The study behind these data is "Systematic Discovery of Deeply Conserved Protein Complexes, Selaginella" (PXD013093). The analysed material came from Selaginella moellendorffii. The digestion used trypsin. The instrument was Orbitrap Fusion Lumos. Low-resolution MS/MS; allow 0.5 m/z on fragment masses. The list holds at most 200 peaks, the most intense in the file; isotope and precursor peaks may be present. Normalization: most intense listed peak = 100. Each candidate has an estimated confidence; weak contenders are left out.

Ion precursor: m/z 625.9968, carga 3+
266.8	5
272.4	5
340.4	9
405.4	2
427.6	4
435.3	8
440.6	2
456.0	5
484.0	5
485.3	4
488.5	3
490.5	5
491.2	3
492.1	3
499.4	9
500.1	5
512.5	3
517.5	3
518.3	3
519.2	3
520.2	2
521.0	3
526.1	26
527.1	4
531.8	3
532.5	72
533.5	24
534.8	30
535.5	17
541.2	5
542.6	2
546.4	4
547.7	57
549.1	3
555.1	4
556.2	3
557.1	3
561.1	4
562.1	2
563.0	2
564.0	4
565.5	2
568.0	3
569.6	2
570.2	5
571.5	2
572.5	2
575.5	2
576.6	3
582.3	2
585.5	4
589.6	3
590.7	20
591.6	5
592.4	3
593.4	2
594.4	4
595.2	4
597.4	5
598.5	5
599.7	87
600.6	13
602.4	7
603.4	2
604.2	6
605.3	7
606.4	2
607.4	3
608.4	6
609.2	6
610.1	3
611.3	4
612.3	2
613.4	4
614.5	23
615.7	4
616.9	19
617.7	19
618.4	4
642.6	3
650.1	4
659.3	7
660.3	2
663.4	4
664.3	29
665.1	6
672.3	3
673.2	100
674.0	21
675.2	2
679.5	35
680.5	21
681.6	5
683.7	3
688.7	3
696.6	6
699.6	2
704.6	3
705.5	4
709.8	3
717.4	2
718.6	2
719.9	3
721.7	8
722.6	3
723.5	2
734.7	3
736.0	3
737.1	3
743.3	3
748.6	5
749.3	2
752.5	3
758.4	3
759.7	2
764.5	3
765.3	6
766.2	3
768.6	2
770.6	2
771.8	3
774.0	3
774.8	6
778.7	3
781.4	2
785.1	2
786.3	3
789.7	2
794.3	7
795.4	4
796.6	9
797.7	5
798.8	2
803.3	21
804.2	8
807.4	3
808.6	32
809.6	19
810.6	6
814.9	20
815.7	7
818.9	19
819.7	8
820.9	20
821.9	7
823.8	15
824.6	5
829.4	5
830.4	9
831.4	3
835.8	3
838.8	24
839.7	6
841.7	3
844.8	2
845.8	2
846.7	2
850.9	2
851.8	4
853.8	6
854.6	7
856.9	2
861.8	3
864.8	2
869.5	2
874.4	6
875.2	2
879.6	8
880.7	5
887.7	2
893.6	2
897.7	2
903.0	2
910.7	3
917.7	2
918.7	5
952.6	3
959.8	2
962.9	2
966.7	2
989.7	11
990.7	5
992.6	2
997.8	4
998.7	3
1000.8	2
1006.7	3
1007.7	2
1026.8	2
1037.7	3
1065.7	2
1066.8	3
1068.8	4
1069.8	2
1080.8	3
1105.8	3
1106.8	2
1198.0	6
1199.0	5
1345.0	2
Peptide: SLQRPTLGGSAEFPYPR
Posterior probability: 99%
Mods: none; Molecular formula: C84H130N24O25; Precursor error: +2.5 ppm; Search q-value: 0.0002; Measured neutral mass: 1874.969 Da; Stretches of unproven order: S1-L2, Q3-L7, P16-R17
Peak identities: {"272.4": "y2 +PR", "435.3": "y3 +Y", "532.5": "y4 +P", "679.5": "y5 +F", "340.4": "y5 2+", "808.6": "y6 +E", "879.6": "y7 +A", "838.8": "y15 2+", "796.6": "b7", "910.7": "b9 +GG", "997.8": "b10 +S", "499.4": "b10 2+", "1068.8": "b11 +A", "534.8": "b11 2+", "599.7": "b12 2+ +E", "1345.0": "b13 +F", "673.2": "b13 2+", "803.3": "b15 2+ +PY", "526.1": "b11-H2O 2+", "590.7": "b12-H2O 2+", "664.3": "b13-H2O 2+", "533.5": "y4 13C", "797.7": "b7 13C", "809.6": "y6 13C", "880.7": "y7 13C", "998.7": "b10 13C", "1069.8": "b11 13C"}